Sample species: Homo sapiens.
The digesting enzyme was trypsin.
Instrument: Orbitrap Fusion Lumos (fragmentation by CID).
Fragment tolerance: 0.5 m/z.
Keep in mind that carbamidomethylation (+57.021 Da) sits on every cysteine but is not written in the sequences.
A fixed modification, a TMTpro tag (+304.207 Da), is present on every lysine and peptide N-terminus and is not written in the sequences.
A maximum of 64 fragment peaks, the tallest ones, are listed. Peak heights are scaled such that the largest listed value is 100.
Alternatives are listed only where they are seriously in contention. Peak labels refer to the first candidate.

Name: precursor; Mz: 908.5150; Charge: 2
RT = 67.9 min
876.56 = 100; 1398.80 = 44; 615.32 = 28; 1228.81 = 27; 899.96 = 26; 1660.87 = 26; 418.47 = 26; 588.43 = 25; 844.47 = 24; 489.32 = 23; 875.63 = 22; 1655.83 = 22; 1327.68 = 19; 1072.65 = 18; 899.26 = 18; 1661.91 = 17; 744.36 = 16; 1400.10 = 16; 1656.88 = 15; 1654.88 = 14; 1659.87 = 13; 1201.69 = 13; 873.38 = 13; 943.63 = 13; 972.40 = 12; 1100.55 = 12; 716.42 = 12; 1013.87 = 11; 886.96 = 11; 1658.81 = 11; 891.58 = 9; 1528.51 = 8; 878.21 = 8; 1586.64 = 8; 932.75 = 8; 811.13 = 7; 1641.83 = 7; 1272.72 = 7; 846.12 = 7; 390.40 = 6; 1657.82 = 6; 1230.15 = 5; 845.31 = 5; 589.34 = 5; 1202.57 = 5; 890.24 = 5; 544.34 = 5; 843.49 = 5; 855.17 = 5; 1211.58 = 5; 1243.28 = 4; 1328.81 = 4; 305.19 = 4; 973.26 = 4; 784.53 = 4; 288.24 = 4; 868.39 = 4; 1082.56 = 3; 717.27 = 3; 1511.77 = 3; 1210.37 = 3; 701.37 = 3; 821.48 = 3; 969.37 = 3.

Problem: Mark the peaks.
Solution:
m/z 288.24: y2
m/z 390.40: a1
m/z 418.47: b1
m/z 489.32: b2
m/z 544.34: y4
m/z 588.43: b3
m/z 589.34: b3 13C
m/z 615.32: y5
m/z 716.42: b4
m/z 717.27: b4 13C
m/z 744.36: y6
m/z 844.47: b5
m/z 845.31: b5 13C
m/z 873.38: y7
m/z 943.63: b6
m/z 972.40: y8
m/z 973.26: y8 13C
m/z 1072.65: b7
m/z 1082.56: y9-H2O
m/z 1100.55: y9
m/z 1201.69: b8
m/z 1202.57: b8 13C
m/z 1211.58: y10-NH3
m/z 1228.81: y10
m/z 1272.72: b9
m/z 1327.68: y11
m/z 1328.81: y11 13C
m/z 1398.80: y12
m/z 1511.77: b11-NH3
m/z 1641.83: b12

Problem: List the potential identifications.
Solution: LAVQQVEEAQQLR (almost certain, 99%)